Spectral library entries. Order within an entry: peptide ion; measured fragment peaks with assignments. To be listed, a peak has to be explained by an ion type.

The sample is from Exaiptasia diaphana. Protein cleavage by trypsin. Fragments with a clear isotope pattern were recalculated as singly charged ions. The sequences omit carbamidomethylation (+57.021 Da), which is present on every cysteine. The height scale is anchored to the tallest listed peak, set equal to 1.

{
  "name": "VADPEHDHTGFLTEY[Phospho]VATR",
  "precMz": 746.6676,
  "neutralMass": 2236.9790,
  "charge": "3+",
  "peaks": [[110.072,0.13,"imm H"],[120.081,0.10,"imm F"],[143.118,0.24,"a2"],[171.113,0.22,"b2"],[175.119,0.16,"y1"],[227.103,0.04,"int(PE)"],[253.094,0.09,"int(HD)"],[276.167,0.08,"y2"],[286.140,0.14,"b3"],[347.204,0.13,"y3"],[364.162,0.04,"int(PEH)"],[446.273,0.12,"y4"],[474.129,0.06,"int(TEY[Phospho])"],[479.189,0.12,"int(DPEH)"],[616.248,0.07,"int(PEHDH)"],[689.303,0.33,"y5"],[717.296,0.05,"int(PEHDHT)"],[764.321,0.05,"b7"],[800.335,0.13,"y6-H2O"],[818.346,0.27,"y6"],[873.388,0.04,"a8"],[901.383,0.17,"b8"],[919.392,1.00,"y7"],[1002.432,0.04,"b9"],[1014.467,0.06,"y8-H2O"],[1032.477,0.22,"y8"],[1041.442,0.04,"b10-H2O"],[1059.450,0.13,"b10"],[1178.525,0.17,"a11"],[1179.544,0.11,"y9"],[1206.521,0.10,"b11"],[1218.555,0.06,"y10-H2O"],[1236.569,0.24,"y10"],[1319.605,0.07,"b12"],[1337.616,0.14,"y11"],[1456.663,0.08,"y12-H2O"],[1474.675,0.09,"y12"],[1589.697,0.05,"y13"],[1708.750,0.08,"y14-H2O"],[1726.761,0.09,"y14"],[1934.848,0.18,"y16-H2O"],[1952.857,0.28,"y16"]]
}
Estimated probability: 99%